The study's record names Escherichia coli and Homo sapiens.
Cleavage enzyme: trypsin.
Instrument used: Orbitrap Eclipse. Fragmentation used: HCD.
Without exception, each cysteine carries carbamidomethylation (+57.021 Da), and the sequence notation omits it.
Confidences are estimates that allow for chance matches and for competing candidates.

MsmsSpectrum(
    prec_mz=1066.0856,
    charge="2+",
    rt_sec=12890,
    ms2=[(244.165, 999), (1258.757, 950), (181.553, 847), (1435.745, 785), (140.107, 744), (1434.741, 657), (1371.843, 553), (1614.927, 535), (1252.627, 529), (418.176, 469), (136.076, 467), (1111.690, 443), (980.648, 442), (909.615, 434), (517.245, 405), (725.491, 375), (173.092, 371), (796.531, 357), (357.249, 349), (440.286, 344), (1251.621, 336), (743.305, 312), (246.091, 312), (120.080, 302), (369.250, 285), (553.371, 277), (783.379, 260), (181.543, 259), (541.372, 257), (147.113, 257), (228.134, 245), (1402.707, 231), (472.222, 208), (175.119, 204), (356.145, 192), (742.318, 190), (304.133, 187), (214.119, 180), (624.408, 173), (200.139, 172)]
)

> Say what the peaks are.
147.113 -> y1, 244.165 -> y2, 357.249 -> y3, 541.372 -> y4, 725.491 -> y5, 796.531 -> y6, 909.615 -> y7, 980.648 -> y8, 1111.690 -> y9, 1258.757 -> y10, 1371.843 -> y11, 1614.927 -> y13, 173.092 -> b2, 304.133 -> b3, 418.176 -> b4, 517.245 -> b5, 742.318 -> b7-H2O, 743.305 -> b7-NH3, 214.119 -> internal NV, 246.091 -> internal MN, 369.250 -> internal K(+56.03)K(+56.03), 440.286 -> internal AK(+56.03)K(+56.03), 553.371 -> internal IAK(+56.03)K(+56.03), 120.080 -> immonium F

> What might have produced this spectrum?
TAMNVNEIFMAIAK(+56.03)K(+56.03)LPK
Match confidence: highly likely

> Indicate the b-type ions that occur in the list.
b2, b3, b4 and b5.

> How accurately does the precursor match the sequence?
Error -0.7 ppm vs. calculated m/z 1066.0863.

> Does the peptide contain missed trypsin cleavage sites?
The peptide contains none.